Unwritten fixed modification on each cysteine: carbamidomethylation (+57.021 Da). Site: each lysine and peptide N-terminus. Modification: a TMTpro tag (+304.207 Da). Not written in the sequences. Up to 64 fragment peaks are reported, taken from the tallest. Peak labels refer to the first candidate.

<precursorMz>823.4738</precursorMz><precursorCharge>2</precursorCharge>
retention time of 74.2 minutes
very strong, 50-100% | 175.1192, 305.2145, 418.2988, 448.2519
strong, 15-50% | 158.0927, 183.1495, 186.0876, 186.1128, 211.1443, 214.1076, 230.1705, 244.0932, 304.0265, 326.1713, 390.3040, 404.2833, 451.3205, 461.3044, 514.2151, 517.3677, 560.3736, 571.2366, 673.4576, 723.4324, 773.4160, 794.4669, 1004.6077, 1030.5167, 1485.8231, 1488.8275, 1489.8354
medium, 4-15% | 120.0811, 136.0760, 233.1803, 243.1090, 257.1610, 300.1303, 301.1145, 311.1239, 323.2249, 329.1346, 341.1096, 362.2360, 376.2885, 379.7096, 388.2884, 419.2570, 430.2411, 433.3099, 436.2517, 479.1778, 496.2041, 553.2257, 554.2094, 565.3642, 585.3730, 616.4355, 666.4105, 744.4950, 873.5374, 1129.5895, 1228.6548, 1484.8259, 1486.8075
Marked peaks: y1-NH3 at 158.09, y1 at 175.12, y2-NH3 at 257.16, cleaved tag at 305.21, internal PLD at 326.17, a1 at 390.30, b1 at 418.30, y4-H2O at 430.24, y4 at 448.25, b2 at 517.37, b3 at 616.44, b4 at 673.46, b5 at 744.50, y7 at 773.42, b6 at 873.54, y10 at 1030.52, y11 at 1129.59, y12 at 1228.65
Match: LVVGAEPLDSSVR
Estimated confidence: 0.99
Formula: C66[13C]7H125N17[15N]2O23; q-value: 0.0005; From protein: Haloacid dehalogenase-like hydrolase domain-containing protein 3 (Hdhd3, A6J7V3); Position in protein: 210-222; Organism: Rattus norvegicus; Precursor neutral mass: 1644.933 Da; Cleavage: one end was not made by the enzyme

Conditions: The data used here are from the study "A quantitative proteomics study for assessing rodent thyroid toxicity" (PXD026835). The material is from Rattus norvegicus. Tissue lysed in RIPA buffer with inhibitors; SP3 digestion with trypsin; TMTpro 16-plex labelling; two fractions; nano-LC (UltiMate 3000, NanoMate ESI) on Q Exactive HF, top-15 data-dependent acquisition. Protease: trypsin. Acquisition details: instrument Q Exactive HF, fragmentation HCD.